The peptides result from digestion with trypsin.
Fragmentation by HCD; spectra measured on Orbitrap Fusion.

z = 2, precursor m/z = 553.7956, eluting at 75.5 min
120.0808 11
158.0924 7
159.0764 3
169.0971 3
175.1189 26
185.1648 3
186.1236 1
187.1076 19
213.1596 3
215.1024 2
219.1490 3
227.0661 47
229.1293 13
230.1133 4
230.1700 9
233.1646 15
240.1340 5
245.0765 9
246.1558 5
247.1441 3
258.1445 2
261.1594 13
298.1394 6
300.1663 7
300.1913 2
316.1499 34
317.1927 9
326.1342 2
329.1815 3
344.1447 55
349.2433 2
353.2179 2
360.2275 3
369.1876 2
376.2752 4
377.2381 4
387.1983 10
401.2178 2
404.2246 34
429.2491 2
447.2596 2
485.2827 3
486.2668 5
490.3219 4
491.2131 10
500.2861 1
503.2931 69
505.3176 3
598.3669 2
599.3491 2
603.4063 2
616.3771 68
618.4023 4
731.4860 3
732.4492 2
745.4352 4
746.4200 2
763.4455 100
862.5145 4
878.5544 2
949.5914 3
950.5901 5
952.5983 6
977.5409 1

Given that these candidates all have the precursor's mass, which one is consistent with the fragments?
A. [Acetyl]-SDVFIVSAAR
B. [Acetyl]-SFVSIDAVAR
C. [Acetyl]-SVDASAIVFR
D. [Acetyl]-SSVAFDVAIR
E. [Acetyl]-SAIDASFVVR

Answer: A, [Acetyl]-SDVFIVSAAR. Counting the matched b and y ions gives 12 for A, 3 for B, 4 for C, 3 for D and 2 for E.

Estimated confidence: 99%
Fragment ions: {"imm. F": 120.0808, "y(1)-NH3": 158.0924, "int SA": 159.0764, "int VS-H2O": 169.0971, "y(1)": 175.1189, "int IV-CO": 185.1648, "int VS": 187.1076, "int IV": 213.1596, "int DV": 215.1024, "int VF-CO": 219.1490, "b(2)-H2O": 227.0661, "y(2)-NH3": 229.1293, "int SAA": 230.1133, "int FI-CO": 233.1646, "int VSA-H2O": 240.1340, "b(2)": 245.0765, "y(2)": 246.1558, "int VF": 247.1441, "int VSA": 258.1445, "int FI": 261.1594, "y(3)-NH3": 300.1663, "int IVS": 300.1913, "a(3)": 316.1499, "y(3)": 317.1927, "b(3)-H2O": 326.1342, "int VSAA": 329.1815, "b(3)": 344.1447, "int VFI": 360.2275, "y(4)-NH3": 387.1983, "y(4)": 404.2246, "int FIVS": 447.2596, "y(5)-H2O": 485.2827, "y(5)-NH3": 486.2668, "b(4)": 491.2131, "y(5)": 503.2931, "y(6)-H2O": 598.3669, "y(6)-NH3": 599.3491, "y(6)": 616.3771, "y(7)-H2O": 745.4352, "y(7)-NH3": 746.4200, "y(7)": 763.4455, "y(8)": 862.5145, "y(9)": 977.5409}